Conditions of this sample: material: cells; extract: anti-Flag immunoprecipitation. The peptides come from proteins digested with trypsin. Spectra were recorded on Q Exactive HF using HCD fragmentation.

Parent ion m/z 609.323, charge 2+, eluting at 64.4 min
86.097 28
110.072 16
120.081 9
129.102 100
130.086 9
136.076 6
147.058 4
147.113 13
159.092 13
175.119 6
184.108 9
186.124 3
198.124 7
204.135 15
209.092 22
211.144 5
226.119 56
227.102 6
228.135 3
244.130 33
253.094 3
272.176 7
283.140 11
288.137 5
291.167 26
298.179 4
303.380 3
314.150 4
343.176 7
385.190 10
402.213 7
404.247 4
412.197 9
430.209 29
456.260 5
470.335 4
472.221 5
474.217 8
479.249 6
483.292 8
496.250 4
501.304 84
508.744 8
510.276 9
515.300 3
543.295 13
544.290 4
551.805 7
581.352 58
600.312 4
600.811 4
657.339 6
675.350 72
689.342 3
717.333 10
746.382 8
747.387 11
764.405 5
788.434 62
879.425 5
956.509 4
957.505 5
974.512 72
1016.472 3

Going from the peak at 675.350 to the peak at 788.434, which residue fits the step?
Subtraction gives 113.084, which matches the residue mass of leucine or isoleucine (L/I) (113.084).

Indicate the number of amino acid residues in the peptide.
10 residues.

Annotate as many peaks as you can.
y1: 147.113
y2: 204.135
y3: 291.167
y4: 404.247
y5: 501.304
y6: 675.350
y7: 788.434
y8: 974.512
y9²⁺: 551.805
b2: 244.130
b3: 430.209
b4: 543.295
b5: 717.333
y1-H2O: 129.102
y1-NH3: 130.086
y2-H2O: 186.124
y5-H2O: 483.292
y6-H2O: 657.339
y8-H2O: 956.509
y8-NH3²⁺: 479.249
b2-H2O: 226.119
b2-NH3: 227.102
b3-H2O: 412.197
a3: 402.213
a4: 515.300
a5: 689.342
prec-H2O²⁺: 600.312
prec-NH3²⁺: 600.811
internal-PL: 211.144
internal-LC[+71.0371]: 288.137
internal-PLS: 298.179
internal-LC[+71.0371]P: 385.190
internal-C[+71.0371]PLS: 472.221
internal-WLC[+71.0371]: 474.217
L/I immonium: 86.097
W immonium: 159.092

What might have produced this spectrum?
DKWLC[+71.0371]PLSGK
Posterior probability: 90%

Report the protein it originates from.
Serrate RNA effector molecule homolog (SRRT, Q9BXP5), residues 711 to 720.

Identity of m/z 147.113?
The signal at m/z 147.113 is annotated y1: the last residue (K), charge 1+.

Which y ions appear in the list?
y1, y2, y3, y4, y5, y6, y7, y8 and y9.

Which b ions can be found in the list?
b2, b3, b4 and b5.